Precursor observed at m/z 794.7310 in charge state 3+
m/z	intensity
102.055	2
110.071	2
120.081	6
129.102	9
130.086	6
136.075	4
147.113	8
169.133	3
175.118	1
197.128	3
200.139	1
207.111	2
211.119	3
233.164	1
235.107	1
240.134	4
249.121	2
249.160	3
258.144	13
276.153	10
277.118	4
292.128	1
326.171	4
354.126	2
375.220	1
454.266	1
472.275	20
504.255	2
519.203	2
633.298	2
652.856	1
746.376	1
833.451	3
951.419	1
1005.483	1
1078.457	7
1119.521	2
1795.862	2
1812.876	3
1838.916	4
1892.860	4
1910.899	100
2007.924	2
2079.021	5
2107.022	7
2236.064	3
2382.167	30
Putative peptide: ARFEELC[Carbamidomethyl]GDLFRSTLDPVEK (99%)
PTMs: carbamidomethylation on C7; Molecular formula: C104H164N28O34S; Calculated mass: 2381.1685 Da; Bond coverage: 8 of 19; Precursor neutral mass: 2381.171 Da; Order not shown by the fragments: A1-E4, C7-D9, L10-L15, P17-V18
Marked peaks:
E immonium 102.055
F immonium 120.081
y1-H2O 129.102
y1-NH3 130.086
y1 147.113
int. PV-CO 169.133
int. PV 197.128
b2-NH3 211.119
int. FE-CO 249.121
y2-H2O 258.144
y2 276.153
int. FE 277.118
int. LDP 326.171
y4-H2O 454.266
y4 472.275
b4 504.255
b5 633.298
y11^2 652.856
b6 746.376
b9 1078.457
b15 1795.862
b16 1910.899
a18 2079.021
b18 2107.022
b19 2236.064
precursor 2382.167

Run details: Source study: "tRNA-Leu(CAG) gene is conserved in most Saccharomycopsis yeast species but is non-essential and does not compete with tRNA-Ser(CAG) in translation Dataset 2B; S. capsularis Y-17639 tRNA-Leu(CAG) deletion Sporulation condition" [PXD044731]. In terms of species, the sample is from Saccharomycopsis capsularis. Experimental condition: strain: NRRL Y-17639; genotype: tRNA-Leu(CAG) deletion; material: cells; treatment: sporulation condition; medium: YM agar; time: 24 days at 25 °C. enzyme=trypsin. Measured on Q Exactive. Where isotope peaks gave a fragment's charge, it was converted to its singly charged m/z.